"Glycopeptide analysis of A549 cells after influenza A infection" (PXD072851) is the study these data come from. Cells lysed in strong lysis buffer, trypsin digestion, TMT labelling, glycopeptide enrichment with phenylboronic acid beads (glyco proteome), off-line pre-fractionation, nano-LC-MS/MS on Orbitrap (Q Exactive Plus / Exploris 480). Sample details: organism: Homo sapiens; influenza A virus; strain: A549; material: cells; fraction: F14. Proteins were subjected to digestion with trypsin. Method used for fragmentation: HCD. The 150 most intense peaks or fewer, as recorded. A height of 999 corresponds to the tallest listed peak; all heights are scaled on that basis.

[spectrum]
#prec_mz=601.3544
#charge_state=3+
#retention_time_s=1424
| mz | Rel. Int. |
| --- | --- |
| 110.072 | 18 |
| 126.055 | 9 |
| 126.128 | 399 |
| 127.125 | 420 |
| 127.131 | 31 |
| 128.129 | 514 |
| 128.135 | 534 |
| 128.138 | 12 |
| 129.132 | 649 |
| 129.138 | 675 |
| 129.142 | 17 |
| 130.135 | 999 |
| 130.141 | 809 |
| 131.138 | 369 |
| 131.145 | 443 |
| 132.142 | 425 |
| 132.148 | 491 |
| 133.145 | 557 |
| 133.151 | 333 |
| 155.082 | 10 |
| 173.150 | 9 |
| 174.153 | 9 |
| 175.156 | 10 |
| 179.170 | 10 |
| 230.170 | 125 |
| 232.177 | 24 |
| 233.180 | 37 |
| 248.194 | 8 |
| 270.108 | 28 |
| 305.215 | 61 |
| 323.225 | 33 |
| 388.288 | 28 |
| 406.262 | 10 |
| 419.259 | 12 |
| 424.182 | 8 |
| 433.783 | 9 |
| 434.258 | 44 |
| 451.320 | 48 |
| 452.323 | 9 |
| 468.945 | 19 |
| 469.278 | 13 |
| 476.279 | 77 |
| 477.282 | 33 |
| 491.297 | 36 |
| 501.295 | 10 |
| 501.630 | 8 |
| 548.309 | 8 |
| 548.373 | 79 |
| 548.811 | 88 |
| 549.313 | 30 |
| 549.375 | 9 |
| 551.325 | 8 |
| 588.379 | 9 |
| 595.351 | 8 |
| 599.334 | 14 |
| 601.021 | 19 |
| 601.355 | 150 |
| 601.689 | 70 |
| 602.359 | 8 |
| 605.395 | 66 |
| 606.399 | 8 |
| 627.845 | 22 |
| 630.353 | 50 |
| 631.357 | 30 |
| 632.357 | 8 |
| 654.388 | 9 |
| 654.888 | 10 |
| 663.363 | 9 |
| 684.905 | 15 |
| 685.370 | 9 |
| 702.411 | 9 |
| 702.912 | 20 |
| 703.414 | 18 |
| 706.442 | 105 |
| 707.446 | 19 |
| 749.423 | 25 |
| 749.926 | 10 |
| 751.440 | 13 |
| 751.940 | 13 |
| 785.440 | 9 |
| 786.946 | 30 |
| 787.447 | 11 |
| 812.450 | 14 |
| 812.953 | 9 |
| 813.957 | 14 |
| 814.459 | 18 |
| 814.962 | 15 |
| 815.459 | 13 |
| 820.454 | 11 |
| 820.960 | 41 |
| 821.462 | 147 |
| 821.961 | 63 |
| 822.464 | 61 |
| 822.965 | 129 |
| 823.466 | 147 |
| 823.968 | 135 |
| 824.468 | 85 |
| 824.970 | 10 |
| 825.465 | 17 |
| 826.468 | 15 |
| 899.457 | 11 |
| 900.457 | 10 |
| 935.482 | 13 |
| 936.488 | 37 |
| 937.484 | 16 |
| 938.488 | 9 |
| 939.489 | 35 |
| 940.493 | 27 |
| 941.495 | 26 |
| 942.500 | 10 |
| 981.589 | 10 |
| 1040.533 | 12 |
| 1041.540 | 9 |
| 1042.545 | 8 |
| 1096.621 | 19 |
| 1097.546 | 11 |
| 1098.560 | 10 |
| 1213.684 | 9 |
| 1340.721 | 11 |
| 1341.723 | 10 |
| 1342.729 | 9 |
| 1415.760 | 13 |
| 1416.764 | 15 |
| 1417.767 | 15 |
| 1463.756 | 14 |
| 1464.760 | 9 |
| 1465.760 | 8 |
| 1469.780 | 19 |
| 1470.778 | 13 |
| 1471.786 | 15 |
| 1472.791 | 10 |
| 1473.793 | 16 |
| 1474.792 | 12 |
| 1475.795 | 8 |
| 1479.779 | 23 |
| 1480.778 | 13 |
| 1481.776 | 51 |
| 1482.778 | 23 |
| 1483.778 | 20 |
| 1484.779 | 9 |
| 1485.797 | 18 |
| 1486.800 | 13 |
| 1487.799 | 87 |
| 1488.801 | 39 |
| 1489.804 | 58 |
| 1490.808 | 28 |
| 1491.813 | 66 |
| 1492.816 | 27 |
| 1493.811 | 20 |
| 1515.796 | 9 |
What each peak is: 126.128: reporter | 127.125: reporter | 127.131: reporter | 128.129: reporter | 128.135: reporter | 128.138: reporter | 129.132: reporter | 129.138: reporter | 129.142: reporter | 130.135: reporter | 130.141: reporter | 131.138: reporter | 131.145: reporter | 132.142: reporter | 132.148: reporter | 133.145: reporter | 133.151: reporter | 305.215: tag ion | 406.262: a1 | 433.783: b2 2+ | 434.258: b1 | 451.320: y1 | 452.323: y1 M+1 | 491.297: b3 2+ | 548.373: y2 | 548.811: b4 2+ | 549.313: b4 2+ M+1 | 549.375: y2 M+1 | 595.351: parent-H2O 3+ | 599.334: b5 2+ | 601.355: parent 3+ | 601.689: parent 3+ M+1 | 605.395: y3 | 606.399: y3 M+1 | 627.845: b6 2+ | 663.363: int(K[+304.2071]DD) | 684.905: y7 2+ | 706.442: y4 | 707.446: y4 M+1 | 821.462: y5 | 822.464: y5 M+1 | 936.488: y6 | 937.484: y6 M+1 | 938.488: y6 M+2 | 981.589: b3 | 1096.621: b4
Best candidate: [+304.2071]-EK[+304.2071]DDTGPK[+304.2071]
Estimated confidence: 99%
PTMs: a TMTpro tag on the N-terminus, a TMTpro tag on K2 and a TMTpro tag on K8; Elemental formula: C60[13C]21H135N13[15N]6O25; Monoisotopic mass: 1801.0403 Da; Cleavages seen: 7 of 7; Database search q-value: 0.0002; Source protein: RNA-binding motif protein, X-linked 2 (RBMX2, Q9Y388); Residues: 196-203